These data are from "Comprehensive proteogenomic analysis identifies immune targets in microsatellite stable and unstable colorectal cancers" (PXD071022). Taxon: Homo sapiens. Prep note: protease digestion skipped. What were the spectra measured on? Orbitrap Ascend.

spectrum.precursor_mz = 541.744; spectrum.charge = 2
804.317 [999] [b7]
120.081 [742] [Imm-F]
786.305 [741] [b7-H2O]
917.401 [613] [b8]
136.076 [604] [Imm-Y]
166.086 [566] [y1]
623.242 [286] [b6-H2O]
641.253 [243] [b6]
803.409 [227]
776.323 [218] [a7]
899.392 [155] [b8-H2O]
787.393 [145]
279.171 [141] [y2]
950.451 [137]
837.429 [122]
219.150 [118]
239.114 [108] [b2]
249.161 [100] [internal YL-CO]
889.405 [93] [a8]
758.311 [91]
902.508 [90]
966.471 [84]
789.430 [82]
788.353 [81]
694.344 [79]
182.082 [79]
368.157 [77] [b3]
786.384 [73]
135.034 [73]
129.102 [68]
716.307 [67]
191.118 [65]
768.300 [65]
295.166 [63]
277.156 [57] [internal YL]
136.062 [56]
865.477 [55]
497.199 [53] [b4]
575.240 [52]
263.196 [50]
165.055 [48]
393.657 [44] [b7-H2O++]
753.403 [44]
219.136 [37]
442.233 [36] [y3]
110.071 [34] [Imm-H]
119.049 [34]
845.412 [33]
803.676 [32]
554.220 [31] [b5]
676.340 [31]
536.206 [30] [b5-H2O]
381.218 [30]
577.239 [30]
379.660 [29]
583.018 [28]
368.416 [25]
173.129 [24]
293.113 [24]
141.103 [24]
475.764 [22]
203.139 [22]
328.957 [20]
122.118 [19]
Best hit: THEEGSYLF
Confidence in the match: 99%
Calculated monoisotopic mass: 1081.4716 Da
Share of listed intensity explained: 70%
Bond coverage: 7 of 8
Source protein: Golgi resident protein GCP60 (ACBD3, Q9H3P7)
Position in protein: 409-417
Residues the ladder does not order: T1-H2